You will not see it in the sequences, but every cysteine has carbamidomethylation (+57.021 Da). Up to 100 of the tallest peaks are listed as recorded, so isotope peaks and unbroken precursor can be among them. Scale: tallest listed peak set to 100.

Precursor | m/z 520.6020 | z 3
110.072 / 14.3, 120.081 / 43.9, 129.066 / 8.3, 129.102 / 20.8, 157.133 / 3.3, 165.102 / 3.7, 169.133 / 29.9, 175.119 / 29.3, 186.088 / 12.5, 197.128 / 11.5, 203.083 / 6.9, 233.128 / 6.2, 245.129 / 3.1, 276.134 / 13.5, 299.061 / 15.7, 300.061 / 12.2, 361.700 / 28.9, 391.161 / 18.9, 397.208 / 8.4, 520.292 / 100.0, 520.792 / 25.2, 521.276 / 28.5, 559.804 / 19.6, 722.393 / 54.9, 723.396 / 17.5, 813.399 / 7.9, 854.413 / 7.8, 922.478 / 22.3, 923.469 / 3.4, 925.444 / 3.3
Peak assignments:
ion	m/z
y1 +R	175.119
y6	722.393
y6++	361.700
y8 +AE	922.478
y10++ +PV	559.804
b2 +AG	129.066
int(PV-CO)	169.133
int(GQ)	186.088
int(PV)	197.128
int(PVAE)	397.208
H immonium	110.072
y6 iso1	723.396
Peptide candidates:
1) AGQGQPVAEPAELHR, probability 90%
Modifications: none | Formula: C66H106N22O22 | Monoisotopic mass: 1558.7852 Da | Precursor error: -0.7 ppm | Intensity explained: 44% | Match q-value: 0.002 | Source protein: L-histidine transporter HutT (hutT, Q88CZ8) | Species: Pseudomonas putida | Precursor neutral mass: 1558.784 Da | Residues the ladder does not order: A1-G2, Q3-Q5, P6-V7, A8-E9, P10-H14

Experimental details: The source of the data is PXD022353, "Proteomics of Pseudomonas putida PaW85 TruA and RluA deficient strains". The material is from Pseudomonas putida KT2440. Recorded for this sample: strain: PaW85 (KT2440 isogenic); material: whole cells; genotype: wild type; medium: M9 glucose + casamino acids; time: mid-log phase. Protease used: trypsin. Data were collected on LTQ Orbitrap XL.